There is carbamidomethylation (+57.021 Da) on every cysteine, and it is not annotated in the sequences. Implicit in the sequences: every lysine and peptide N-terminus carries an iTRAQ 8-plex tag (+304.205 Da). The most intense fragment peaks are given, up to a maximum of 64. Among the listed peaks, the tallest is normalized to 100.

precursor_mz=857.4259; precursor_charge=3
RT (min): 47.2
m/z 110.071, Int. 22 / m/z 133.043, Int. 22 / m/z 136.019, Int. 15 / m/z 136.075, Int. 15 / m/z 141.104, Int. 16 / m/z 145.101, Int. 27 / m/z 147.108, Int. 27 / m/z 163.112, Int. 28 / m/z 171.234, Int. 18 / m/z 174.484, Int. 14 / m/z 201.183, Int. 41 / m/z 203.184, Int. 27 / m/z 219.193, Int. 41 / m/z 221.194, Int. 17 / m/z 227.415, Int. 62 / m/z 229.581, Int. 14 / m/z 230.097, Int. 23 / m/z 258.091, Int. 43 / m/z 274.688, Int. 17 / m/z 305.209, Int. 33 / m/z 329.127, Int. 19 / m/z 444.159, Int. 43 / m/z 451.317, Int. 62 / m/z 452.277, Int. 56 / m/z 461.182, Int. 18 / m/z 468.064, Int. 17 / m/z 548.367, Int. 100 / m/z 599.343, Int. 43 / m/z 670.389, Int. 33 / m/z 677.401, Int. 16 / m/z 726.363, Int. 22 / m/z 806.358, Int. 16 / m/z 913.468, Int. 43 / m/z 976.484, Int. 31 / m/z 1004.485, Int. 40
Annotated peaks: 133.04: imm(C(cam)), 274.69: y2^2, 305.21: cleaved tag, 329.13: PCA internal, 451.32: y1, 452.28: b1, 548.37: y2, 599.34: b2, 670.39: b3, 976.48: a6, 1004.49: b6
Peptide: FFASSCVPCADQSNFPK (confidence 90%)
PTMs: only the fixed ones
Monoisotopic mass: 2569.2555 Da
Intensity explained: 42%
Bonds covered: 6 of 16
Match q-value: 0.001
Protein match: Transferrin-like domain-containing protein (LOC102172488, A0A452EW27)
Protein positions: 167-183
Organism: Capra hircus
Stretches of unproven order: S4-C6, V7-F15

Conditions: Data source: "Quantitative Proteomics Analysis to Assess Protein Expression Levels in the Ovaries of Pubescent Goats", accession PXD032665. Sampled organism(s): Capra hircus. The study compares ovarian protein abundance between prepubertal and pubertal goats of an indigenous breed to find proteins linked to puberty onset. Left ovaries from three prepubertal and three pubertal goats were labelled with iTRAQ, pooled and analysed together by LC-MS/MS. Experimental condition: strain: Anhui white goat; material: ovary; itraq mix: prepubertal and pubertal ovaries. Cleavage enzyme: trypsin. The mass spectrometer used for acquisition was Q Exactive HF.